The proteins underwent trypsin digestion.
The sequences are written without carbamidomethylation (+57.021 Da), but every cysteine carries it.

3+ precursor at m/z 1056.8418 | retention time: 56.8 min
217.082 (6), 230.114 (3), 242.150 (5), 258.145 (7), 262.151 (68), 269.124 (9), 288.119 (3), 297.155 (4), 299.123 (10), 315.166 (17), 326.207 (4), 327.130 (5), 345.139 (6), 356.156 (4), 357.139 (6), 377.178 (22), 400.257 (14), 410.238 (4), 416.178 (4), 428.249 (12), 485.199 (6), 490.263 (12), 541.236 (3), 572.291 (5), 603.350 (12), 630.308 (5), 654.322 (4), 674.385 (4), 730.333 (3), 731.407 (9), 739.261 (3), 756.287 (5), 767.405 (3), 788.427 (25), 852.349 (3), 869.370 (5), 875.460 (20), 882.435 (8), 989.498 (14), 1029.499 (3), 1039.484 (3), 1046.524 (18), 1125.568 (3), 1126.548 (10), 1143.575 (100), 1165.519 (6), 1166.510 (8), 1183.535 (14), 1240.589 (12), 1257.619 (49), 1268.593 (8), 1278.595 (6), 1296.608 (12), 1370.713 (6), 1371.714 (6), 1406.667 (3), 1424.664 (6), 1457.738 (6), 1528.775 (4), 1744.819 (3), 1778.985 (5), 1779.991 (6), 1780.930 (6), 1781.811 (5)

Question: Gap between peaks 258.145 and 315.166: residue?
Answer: Between the peaks lies a gap of 57.021, matching glycine (G), for which the residue mass is 57.021.

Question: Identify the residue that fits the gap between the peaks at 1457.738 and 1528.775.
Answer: That is a gap of 71.037, so it matches alanine (A) (residue mass 71.037).

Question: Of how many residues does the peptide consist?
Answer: Number of residues: 31.

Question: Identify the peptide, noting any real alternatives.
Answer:
- SGIGIN[Deamidated]SYENFIQTDASINPGNSGGALIDSR 95%

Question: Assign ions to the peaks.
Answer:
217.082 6 internal-TD
230.114 3 internal-QT
242.150 5 internal-IQ
258.145 7 b3
262.151 68 y2
269.124 9 internal-NPG
288.119 3 internal-TDA
297.155 4 b4-H2O
299.123 10 n/a
315.166 17 b4
326.207 4 n/a
327.130 5 internal-QTD-H2O
345.139 6 internal-QTD
356.156 4 internal-PGNS
357.139 6 n/a
377.178 22 y3
400.257 14 a5
410.238 4 b5-H2O
416.178 4 internal-QTDA
428.249 12 b5
485.199 6 n/a
490.263 12 y4
541.236 3 n/a
572.291 5 y12++
603.350 12 y5
630.308 5 b7
654.322 4 n/a
674.385 4 y6
730.333 3 n/a
731.407 9 y7
739.261 3 n/a
756.287 5 n/a
767.405 3 n/a
788.427 25 y8
852.349 3 n/a
869.370 5 n/a
875.460 20 y9
882.435 8 n/a
989.498 14 y10
1029.499 3 y11-NH3
1039.484 3 n/a
1046.524 18 y11
1125.568 3 y12-H2O
1126.548 10 y12-NH3
1143.575 100 y12
1165.519 6 b11-H2O
1166.510 8 b11-NH3
1183.535 14 b11
1240.589 12 y13-NH3
1257.619 49 y13
1268.593 8 n/a
1278.595 6 b12-H2O
1296.608 12 b12
1370.713 6 y14
1371.714 6 y14 iso1
1406.667 3 b13-H2O
1424.664 6 b13
1457.738 6 y15
1528.775 4 y16
1744.819 3 n/a
1778.985 5 n/a
1779.991 6 n/a
1780.930 6 n/a
1781.811 5 n/a

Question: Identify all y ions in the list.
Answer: y2, y3, y4, y5, y6, y7, y8, y9, y10, y11, y12, y13, y14, y15 and y16.

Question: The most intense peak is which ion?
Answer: The peak at m/z 1143.575 comes from y12, that is, the last 12 residues (PGNSGGALIDSR), charge 1+.

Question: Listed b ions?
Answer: b3, b4, b5, b7, b11, b12 and b13.